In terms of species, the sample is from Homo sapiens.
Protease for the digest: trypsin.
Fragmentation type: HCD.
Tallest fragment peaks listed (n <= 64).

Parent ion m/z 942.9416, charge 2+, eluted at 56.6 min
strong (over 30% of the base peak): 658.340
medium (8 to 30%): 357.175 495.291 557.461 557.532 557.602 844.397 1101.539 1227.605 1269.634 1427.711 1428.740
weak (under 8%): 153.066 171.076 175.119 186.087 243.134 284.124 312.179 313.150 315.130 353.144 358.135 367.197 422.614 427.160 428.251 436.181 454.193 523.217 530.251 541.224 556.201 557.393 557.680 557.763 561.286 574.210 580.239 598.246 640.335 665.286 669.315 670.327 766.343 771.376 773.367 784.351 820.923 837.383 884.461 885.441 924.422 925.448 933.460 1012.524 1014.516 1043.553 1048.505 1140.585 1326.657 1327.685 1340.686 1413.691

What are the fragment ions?
561.286 (y5), 658.340 (y6 +P), 773.367 (y7 +D), 844.397 (y8 +A), 1014.516 (y10 +AV), 1101.539 (y11 +S), 1269.634 (y13 +PA), 1326.657 (y14 +G), 1413.691 (y15 +S), 284.124 (b3 +(-17.03)-QAT), 784.351 (b9), 640.335 (y6-H2O), 925.448 (y9-H2O), 353.144 (b4-H2O), 454.193 (b5-H2O), 541.224 (b6-H2O), 598.246 (b7-H2O), 766.343 (b9-H2O), 313.150 (internal SGPA), 357.175 (internal AVAD)

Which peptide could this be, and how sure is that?
  (-17.03)-QATSTSGPASAVADPPSTEK, near certain

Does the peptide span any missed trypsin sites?
Missed cleavages: none.